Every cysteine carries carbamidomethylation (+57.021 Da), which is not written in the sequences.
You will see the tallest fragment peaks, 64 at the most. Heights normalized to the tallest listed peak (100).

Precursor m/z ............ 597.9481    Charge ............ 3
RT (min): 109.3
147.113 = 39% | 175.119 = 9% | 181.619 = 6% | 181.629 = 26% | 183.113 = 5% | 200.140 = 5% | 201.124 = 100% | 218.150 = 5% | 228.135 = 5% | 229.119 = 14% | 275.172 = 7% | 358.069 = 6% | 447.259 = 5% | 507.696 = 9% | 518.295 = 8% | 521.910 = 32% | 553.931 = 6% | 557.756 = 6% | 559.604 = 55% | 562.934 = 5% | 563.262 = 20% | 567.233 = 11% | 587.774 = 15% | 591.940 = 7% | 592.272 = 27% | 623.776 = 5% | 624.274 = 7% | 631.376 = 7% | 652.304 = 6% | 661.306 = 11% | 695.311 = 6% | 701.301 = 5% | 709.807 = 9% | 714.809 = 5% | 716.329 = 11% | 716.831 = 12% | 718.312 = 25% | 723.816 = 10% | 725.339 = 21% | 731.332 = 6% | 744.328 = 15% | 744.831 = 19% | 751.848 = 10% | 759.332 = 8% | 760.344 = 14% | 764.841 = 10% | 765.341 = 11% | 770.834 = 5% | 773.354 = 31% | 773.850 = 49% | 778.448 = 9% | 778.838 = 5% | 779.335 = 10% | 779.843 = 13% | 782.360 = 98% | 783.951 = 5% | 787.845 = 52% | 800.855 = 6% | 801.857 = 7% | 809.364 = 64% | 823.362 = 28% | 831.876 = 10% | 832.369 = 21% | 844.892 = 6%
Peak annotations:
y1 +K	147.113
y2 +A	218.150
y3 +G	275.172
y5 +TA	447.259
y6 +A	518.295
y7 +L	631.376
y8 +F	778.448
y12(2+)	661.306
y13(2+) +Q	725.339
y14(2+) +N	782.360
y14(3+)	521.910
y15(3+) +I	559.604
b2 +DI	229.119
y2-H2O	200.140
y12-H2O(2+)	652.304
y13-H2O(2+)	716.329
y13-NH3(2+)	716.831
y14-H2O(2+)	773.354
y14-NH3(2+)	773.850
a2	201.124
prec-H2O(3+)	591.940
prec-NH3(3+)	592.272
int. IN	228.135
First choice: DINQEVYNFLATAGAK, carrying a calcium ion in place of two protons (+37.947 Da) at an undetermined site [0.90]
Neutral mass: 1790.822 Da

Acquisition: Biological source: Cricetulus griseus. Recorded for this sample: strain: CHO-K1GS (non-antibody producing); material: cell pellet; medium: CD FortiCHO with 4 mM L-glutamine; treatment: cycloheximide before harvest; dose: 100 µg/ml for 5 min; time: 96 h (exponential phase). The proteins underwent trypsin digestion. Fragment spectra were generated by HCD and measured on Orbitrap Eclipse.